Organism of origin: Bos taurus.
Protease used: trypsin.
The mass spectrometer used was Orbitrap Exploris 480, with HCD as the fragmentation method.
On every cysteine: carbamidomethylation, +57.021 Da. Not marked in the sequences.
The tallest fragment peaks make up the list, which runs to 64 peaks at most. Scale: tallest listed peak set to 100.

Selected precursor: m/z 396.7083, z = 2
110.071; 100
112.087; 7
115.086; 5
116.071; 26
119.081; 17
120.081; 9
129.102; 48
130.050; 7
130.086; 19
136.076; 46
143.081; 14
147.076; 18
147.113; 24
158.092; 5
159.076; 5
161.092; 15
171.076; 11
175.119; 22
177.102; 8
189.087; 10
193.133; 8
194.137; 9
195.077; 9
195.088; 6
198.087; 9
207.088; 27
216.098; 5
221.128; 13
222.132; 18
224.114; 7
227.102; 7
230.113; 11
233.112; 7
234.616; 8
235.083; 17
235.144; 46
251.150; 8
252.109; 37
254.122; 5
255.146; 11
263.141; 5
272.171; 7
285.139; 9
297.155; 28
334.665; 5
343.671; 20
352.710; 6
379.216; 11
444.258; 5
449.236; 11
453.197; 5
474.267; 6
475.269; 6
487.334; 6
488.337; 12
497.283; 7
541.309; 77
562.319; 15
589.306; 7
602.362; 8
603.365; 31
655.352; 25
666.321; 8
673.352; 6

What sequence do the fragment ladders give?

The precursor sits at m/z 396.7083 with charge 2+, so the neutral mass is 791.402 Da.

Take water plus a proton (19.018) as the start and read the y series from the C-terminus:
y1 175.119: +156.101 = R
y2 272.171: +97.052 = P
y4 444.258: +172.087 = a gap that may be A + T (this step gives no order)
y5 541.309: +97.051 = P
y6 655.352: +114.043 = N
Remainder from the last y ion to MH+: 137.06 = H

Reading, N- to C-terminus: HNP[gap 172.087]PR (unresolved stretches are given as masses).

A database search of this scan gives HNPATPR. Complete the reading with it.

AT weighs 172.085, for the gap of 172.087.
Calculated mass 791.404 Da; observed 791.402 Da.

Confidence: 99%
Fragment assignments: imm H 110.071, imm R-17 112.087, y1-17 158.092, y1 175.119, a2 224.114, b2-17 235.083, b2 252.109, y2-17 255.146, y2 272.171, y4 444.258, y5 541.309, y6 655.352